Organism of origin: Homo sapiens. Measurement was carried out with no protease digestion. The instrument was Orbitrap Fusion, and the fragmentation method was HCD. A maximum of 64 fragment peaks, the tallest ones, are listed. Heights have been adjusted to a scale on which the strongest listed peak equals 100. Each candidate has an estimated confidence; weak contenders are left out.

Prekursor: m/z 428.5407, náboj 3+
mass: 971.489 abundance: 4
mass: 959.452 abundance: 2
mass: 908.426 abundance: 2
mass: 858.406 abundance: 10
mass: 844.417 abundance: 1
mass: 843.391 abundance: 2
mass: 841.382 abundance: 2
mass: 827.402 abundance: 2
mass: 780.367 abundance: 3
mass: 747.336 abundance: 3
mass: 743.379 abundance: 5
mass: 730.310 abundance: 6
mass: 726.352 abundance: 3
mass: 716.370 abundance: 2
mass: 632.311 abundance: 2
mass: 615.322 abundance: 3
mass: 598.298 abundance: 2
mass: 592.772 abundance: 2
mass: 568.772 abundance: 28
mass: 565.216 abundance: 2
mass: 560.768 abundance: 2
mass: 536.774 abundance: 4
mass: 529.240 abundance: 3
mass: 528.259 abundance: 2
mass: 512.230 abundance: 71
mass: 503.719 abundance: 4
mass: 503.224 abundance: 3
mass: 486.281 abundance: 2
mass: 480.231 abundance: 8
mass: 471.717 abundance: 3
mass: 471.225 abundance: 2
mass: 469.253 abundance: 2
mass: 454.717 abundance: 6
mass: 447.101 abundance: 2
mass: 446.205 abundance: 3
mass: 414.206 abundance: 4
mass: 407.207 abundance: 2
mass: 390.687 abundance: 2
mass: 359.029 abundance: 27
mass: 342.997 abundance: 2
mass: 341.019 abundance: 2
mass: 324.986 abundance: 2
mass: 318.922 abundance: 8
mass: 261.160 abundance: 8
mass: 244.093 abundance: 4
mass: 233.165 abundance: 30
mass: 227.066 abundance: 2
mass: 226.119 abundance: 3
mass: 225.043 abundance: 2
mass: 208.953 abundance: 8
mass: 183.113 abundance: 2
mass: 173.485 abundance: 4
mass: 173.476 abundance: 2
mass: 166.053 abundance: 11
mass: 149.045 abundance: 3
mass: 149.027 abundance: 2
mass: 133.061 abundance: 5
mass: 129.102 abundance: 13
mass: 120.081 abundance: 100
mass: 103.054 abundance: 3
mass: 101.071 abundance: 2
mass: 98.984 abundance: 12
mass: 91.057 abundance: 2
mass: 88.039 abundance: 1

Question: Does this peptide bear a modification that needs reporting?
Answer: Yes, list oxidation on M10.

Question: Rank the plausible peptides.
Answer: FLDQERSNKM(ox) (confidence 99%)

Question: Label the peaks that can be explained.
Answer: D immonium at 88.039, Q immonium at 101.071, F immonium at 120.081, y1 at 166.053, a2 at 233.165, internal DQ at 244.093, b2 at 261.160, y6^2 at 390.687, p-64^3 at 407.207, y7-17^2 at 446.205, y7^2 at 454.717, y8-64^2 at 480.231, internal RSNK at 486.281, y8-18^2 at 503.224, y8-17^2 at 503.719, y8^2 at 512.230, internal DQER at 529.240, y9-64^2 at 536.774, y9^2 at 568.772, y6-64 at 716.370, y6 at 780.367, b7-18 at 858.406, y7 at 908.426, y8-64 at 959.452

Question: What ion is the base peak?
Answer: m/z: 120.081 | Ion: F immonium | Description: the immonium ion of phenylalanine

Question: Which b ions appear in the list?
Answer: b2.

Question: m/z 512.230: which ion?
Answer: m/z 512.230, ion y8^2, the last 8 residues (DQERSNKM), charge 2+.

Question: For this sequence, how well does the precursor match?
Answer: Theoretical m/z = 428.5398, thus error = +2.1 ppm.